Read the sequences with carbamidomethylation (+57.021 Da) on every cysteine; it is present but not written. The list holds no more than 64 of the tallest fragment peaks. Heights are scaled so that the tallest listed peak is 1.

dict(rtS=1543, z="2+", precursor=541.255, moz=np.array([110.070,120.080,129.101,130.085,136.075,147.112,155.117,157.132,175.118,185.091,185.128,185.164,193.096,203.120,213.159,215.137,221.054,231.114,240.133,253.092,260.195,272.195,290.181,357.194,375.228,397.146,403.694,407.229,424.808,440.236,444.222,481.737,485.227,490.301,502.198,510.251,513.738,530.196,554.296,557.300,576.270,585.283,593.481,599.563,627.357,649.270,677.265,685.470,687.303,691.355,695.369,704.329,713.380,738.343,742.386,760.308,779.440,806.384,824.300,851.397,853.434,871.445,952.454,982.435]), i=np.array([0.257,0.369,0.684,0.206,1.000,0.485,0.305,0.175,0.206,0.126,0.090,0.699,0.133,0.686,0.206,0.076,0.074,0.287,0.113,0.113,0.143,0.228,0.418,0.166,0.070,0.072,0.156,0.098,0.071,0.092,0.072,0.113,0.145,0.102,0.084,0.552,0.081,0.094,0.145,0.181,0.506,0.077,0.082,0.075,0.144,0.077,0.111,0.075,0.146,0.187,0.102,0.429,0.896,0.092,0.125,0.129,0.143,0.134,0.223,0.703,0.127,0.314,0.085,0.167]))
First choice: VMFQGNDSR[Dimethyl]
Match confidence: low
Not ruled out: none
Assignments: 120.08 -> imm. F, 203.12 -> a2, 231.11 -> b2, 290.18 -> y2, 576.27 -> y5, 687.30 -> y6-NH3, 704.33 -> y6, 851.40 -> y7, 982.44 -> y8

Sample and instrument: Species sampled: Flavobacterium johnsoniae UW101. The sample: strain: UW101; material: soluble fraction; extract: SDS-PAGE gel bands, trypsin digest. The enzyme used for digestion was trypsin. For these measurements the instrument was Orbitrap Fusion Lumos.